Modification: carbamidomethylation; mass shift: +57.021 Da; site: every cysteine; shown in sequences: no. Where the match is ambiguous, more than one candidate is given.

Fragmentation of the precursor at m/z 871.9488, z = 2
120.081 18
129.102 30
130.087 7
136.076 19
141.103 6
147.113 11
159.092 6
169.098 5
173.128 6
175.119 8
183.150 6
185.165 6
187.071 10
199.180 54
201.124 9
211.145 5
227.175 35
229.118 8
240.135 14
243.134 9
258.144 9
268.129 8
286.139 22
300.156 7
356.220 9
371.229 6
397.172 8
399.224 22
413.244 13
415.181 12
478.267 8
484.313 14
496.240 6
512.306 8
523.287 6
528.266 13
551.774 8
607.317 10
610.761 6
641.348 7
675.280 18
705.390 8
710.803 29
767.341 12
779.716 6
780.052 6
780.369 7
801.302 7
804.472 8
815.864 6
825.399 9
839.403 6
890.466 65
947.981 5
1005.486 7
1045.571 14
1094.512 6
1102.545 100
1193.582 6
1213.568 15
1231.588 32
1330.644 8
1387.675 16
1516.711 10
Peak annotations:
| m/z | ion |
|---|---|
| 147.11 | y1 +K |
| 478.27 | y4 +TVM |
| 607.32 | y5 +E |
| 890.47 | y8 +PSV |
| 1005.49 | y9 +D |
| 1102.55 | y10 +P |
| 551.77 | y10++ |
| 1231.59 | y11 +E |
| 1330.64 | y12 +V |
| 1387.68 | y13 +G |
| 1516.71 | y14 +E |
| 227.18 | b2 +LI |
| 356.22 | b3 +E |
| 413.24 | b4 +G |
| 512.31 | b5 +V |
| 641.35 | b6 +E |
| 129.10 | y1-H2O |
| 130.09 | y1-NH3 |
| 1213.57 | y11-H2O |
| 199.18 | a2 |
| 484.31 | a5 |
| 173.13 | internal-TV-CO |
| 187.07 | internal-EG |
| 201.12 | internal-TV |
| 229.12 | internal-VE |
| 243.13 | internal-IE |
| 268.13 | internal-EGV-H2O |
| 286.14 | internal-EGV |
| 300.16 | internal-IEG |
| 397.17 | internal-PDPS |
| 399.22 | internal-IEGV |
| 415.18 | internal-EGVE |
| 496.24 | internal-PDPSV |
Proposed sequence: LIEGVEPDPSVETVMK [confident, 99%]
Mods: none
Formula: C76H127N17O27S
Calculated mass: 1741.8808 Da
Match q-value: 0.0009
Measured neutral mass: 1741.883 Da
Residues the ladder does not order: P9-V11, T13-M15

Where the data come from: Proteins were digested with trypsin.